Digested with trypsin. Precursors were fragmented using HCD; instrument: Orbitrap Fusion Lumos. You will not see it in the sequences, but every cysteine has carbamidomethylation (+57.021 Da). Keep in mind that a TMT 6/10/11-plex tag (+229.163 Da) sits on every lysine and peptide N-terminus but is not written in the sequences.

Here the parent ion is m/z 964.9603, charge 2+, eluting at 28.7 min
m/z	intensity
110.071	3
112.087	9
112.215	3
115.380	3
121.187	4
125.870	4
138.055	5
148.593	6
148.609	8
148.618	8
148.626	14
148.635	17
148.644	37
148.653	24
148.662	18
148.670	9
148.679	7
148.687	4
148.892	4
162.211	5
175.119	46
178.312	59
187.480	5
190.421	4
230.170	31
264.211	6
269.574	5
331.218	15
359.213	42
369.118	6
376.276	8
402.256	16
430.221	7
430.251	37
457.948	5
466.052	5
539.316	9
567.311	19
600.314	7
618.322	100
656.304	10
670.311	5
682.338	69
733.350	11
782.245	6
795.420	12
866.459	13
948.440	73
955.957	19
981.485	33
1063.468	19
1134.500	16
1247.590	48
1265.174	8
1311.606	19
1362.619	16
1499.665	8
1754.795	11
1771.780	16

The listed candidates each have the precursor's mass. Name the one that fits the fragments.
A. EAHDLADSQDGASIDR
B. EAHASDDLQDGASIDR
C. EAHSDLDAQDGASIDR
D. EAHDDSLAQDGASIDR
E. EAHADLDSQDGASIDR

Option A. Matched fragment ions of the b and y series: 19 for A, 11 for B, 11 for C, 13 for D and 15 for E.

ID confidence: 99%
Assigned peaks:
m/z 618.322: y6
m/z 948.440: y9
m/z 682.338: b4
m/z 1247.590: y12
m/z 175.119: y1
m/z 359.213: b1
m/z 430.251: b2
m/z 981.485: b7
m/z 230.170: cleaved tag
m/z 955.957: precursor-H2O++
m/z 1063.468: y10
m/z 1311.606: b10
m/z 567.311: b3
m/z 1362.619: y13
m/z 1134.500: y11
m/z 402.256: a2
m/z 331.218: a1
m/z 866.459: b6
m/z 795.420: b5
m/z 1754.795: b15
m/z 733.350: y7
m/z 656.304: b10++
m/z 539.316: a3
m/z 112.087: imm. R-NH3
m/z 1499.665: y14
m/z 600.314: y6-H2O
m/z 110.071: imm. H